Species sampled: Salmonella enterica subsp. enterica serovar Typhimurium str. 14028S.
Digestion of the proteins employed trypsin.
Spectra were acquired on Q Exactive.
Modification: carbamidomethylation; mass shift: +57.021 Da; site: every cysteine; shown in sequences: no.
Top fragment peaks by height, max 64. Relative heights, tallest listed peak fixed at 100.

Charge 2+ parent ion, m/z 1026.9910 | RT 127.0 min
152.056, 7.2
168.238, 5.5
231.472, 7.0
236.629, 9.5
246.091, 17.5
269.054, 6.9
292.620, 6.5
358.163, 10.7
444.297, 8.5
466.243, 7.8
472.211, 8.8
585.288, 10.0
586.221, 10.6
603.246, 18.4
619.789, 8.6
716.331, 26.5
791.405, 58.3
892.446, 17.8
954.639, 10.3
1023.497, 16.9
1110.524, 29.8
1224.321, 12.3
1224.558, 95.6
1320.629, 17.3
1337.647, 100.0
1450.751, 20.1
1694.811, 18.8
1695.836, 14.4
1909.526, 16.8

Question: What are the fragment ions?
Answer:
b2: 246.091
int(LDE): 358.163
y3: 466.243
b5-17: 586.221
b5: 603.246
b6: 716.331
y6: 791.405
y7: 892.446
y8: 1023.497
y9: 1110.524
y10: 1224.558
y11-17: 1320.629
y11: 1337.647
y12: 1450.751
y14: 1694.811

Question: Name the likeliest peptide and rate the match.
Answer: MNLDEIINSMTPEVYQR, probability 0.99

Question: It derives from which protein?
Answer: Cytoplasmic protein (yeaC, A0A0F6B0M0, Salmonella typhimurium), residues 1 to 17; the same sequence is also encoded elsewhere (other genes: 9).

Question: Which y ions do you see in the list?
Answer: y3, y6, y7, y8, y9, y10, y11, y12 and y14.

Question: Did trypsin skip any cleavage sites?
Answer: None were missed.